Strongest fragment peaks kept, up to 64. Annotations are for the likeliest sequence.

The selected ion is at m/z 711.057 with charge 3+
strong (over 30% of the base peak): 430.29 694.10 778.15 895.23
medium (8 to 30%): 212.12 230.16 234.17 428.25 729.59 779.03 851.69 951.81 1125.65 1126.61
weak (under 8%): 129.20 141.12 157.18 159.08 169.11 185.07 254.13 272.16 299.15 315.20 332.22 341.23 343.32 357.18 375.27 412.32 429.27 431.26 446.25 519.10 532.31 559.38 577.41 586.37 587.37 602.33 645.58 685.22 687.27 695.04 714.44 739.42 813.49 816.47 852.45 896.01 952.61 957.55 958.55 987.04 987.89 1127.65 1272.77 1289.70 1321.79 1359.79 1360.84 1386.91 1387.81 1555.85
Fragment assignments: y15 2+ at 778.15; y13 2+ at 694.10; y4 or b5 at 430.29; y17 2+ at 895.23; y16 2+ or b17 2+ at 851.69; b3-H2O at 212.12; y2 at 234.17; y18 2+ at 951.81; y14 2+ at 729.59; b3 at 230.16; y7 at 739.42; y13 at 1386.91; b6-H2O at 559.38; b6 at 577.41; b2 at 159.08; b4 at 343.32; y12-NH3 at 1272.77; b2-H2O at 141.12; y12 at 1289.70; y13 iso1 at 1387.81; y12 2+ at 645.58; y1-H2O at 129.20
Candidate: ASALSFPAPPSRPLPPDPVSK
ID confidence: 99%
Mods: none
Formula: C98H155N25O28
Matched intensity: 65%
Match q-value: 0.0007
Species: Homo sapiens

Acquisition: The sample derives from Homo sapiens. Interactome study of the invadopodia scaffold protein TKS5 (SH3PXD2A) in MDA-MB-231 breast cancer cells plated for 90 min on fibrillar type I collagen. Anti-GFP immunoprecipitates from cells stably expressing TKS5-GFP were compared with those from parental cells not expressing TKS5-GFP, in biological triplicate. Sample details: strain: MDA-MB-231; material: cell lysate; treatment: plated on fibrillar type I collagen; time: 90 min on collagen; extract: anti-GFP immunoprecipitation (GFP-Trap), on-bead digest. Digested with trypsin. Data were collected with HCD fragmentation on Orbitrap Fusion. MS2 resolution: low (0.5 m/z tolerance).